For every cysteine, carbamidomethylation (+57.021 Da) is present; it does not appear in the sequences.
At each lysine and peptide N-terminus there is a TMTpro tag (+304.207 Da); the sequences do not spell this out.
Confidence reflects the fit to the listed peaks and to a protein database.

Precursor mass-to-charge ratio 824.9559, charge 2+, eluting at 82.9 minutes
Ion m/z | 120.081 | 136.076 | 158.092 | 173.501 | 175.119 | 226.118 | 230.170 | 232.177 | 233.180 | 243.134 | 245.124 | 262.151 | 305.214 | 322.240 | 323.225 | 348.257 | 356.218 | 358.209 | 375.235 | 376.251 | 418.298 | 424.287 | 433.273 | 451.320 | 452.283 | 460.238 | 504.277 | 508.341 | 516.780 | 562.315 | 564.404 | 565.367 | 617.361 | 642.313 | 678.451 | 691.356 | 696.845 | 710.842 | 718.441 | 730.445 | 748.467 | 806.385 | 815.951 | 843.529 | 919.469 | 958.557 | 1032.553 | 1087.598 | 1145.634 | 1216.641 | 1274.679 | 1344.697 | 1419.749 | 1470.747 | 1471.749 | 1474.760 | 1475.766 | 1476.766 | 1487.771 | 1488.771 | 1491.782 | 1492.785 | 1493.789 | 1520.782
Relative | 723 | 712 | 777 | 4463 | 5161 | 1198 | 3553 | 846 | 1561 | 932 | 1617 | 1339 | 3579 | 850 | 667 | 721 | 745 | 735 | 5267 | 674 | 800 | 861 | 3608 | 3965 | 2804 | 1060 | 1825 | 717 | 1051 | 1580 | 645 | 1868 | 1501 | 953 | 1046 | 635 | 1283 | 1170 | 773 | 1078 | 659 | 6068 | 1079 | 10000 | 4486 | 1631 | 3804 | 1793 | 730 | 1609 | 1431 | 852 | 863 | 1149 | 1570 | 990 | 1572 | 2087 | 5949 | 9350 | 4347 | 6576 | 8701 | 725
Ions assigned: y(1)-NH3 = 158.092, y(1) = 175.119, int IE = 243.134, y(2)-NH3 = 245.124, y(2) = 262.151, tag ion = 305.214, int LIE = 356.218, y(3)-NH3 = 358.209, y(3) = 375.235, b(1) = 433.273, y(4) = 504.277, b(2) = 562.315, y(5) = 617.361, b(3) = 691.356, y(6) = 730.445, b(4) = 806.385, p-H2O^2 = 815.951, y(7) = 843.529, b(5) = 919.469, y(8) = 958.557, b(6) = 1032.553, y(9) = 1087.598, b(7) = 1145.634, y(10) = 1216.641, b(8) = 1274.679
Rank 1: QEEDLLIEISR [0.99]
Molecular formula: C65[13C]7H122N16[15N]2O25
Calculated monoisotopic mass: 1647.9004 Da
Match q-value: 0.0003
Residues the ladder does not order: none

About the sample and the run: This one is from Rattus norvegicus. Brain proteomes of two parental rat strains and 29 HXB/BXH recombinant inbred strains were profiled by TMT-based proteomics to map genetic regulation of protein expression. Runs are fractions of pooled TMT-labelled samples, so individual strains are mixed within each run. Proteolysis: trypsin. Tandem mass spectra were obtained on Orbitrap Fusion by means of HCD fragmentation.